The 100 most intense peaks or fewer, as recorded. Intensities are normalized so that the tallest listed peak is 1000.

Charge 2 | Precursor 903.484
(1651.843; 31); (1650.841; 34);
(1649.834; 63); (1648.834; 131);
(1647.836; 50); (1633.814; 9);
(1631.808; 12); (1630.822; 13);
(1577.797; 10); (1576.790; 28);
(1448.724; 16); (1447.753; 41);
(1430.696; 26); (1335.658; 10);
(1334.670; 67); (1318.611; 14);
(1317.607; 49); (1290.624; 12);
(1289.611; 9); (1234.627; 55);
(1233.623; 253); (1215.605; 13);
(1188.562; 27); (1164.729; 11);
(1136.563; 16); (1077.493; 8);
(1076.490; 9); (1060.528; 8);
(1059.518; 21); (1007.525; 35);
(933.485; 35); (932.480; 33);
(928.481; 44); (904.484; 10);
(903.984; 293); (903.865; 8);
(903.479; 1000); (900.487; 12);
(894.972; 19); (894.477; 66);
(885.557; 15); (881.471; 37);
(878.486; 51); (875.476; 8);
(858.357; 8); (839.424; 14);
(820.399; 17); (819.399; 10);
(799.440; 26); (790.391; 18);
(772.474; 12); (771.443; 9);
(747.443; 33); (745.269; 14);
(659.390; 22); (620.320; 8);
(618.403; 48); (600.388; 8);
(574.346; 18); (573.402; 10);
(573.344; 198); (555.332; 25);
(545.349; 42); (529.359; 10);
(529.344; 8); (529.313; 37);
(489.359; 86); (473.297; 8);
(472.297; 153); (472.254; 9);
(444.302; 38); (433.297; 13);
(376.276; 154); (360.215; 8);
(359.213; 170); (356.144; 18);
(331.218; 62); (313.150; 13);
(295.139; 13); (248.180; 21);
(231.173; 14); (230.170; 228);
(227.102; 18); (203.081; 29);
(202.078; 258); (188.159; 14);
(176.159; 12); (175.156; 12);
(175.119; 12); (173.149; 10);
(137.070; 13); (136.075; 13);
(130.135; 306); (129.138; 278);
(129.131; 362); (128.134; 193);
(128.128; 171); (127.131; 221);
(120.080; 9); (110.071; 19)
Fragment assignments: 127.131 [reporter ion], 128.128 [reporter ion], 128.134 [reporter ion], 129.131 [reporter ion], 129.138 [reporter ion], 130.135 [reporter ion], 227.102 [int(PE)], 230.170 [intact tag], 231.173 [intact tag 13C], 331.218 [a1], 356.144 [int(PEE)], 359.213 [b1], 360.215 [b1 13C], 376.276 [y1], 444.302 [a2], 472.297 [b2], 473.297 [b2 13C], 489.359 [y2], 545.349 [a3], 555.332 [b3-H2O], 573.344 [b3], 574.346 [b3 13C], 600.388 [y3-H2O], 618.403 [y3], 745.269 [int(PEEMEE)], 747.443 [y4], 771.443 [a5], 799.440 [b5], 878.486 [y5], 894.477 [parent-H2O++], 894.972 [parent-H2O++ 13C], 900.487 [a6], 903.479 [parent++], 903.984 [parent++ 13C], 904.484 [parent++ 13C2], 928.481 [b6], 1007.525 [y6], 1059.518 [b7], 1060.528 [b7 13C], 1136.563 [y7], 1188.562 [b8], 1215.605 [y8-H2O], 1233.623 [y8], 1234.627 [y8 13C], 1289.611 [a9], 1290.624 [a9 13C], 1317.607 [b9], 1318.611 [b9 13C], 1334.670 [y9], 1430.696 [b10], 1447.753 [y10]
Shortlist:
  [TMT6plex]-ELTPEEMEELK[TMT6plex]	99%
Modifications: a TMT 6/10/11-plex tag on the N-terminus and a TMT 6/10/11-plex tag on K11
Chemical formula: C73[13C]8H134N14[15N]2O27S
Theoretical neutral mass: 1804.9534 Da
Bond coverage: 10 of 10
From protein: Octanoyltransferase (lipB, A0A411DLQ5)
Protein positions: 214-224
Neutral mass: 1804.953 Da
Residues whose order the peaks leave open: none

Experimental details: The sample is from Chryseobacterium sp. P567. Recorded for this sample: strain: WX1; material: cells; time: 24 h; medium: doxycycline degradation medium. Protease: trypsin. Spectra were recorded on Orbitrap Exploris 480 using HCD fragmentation.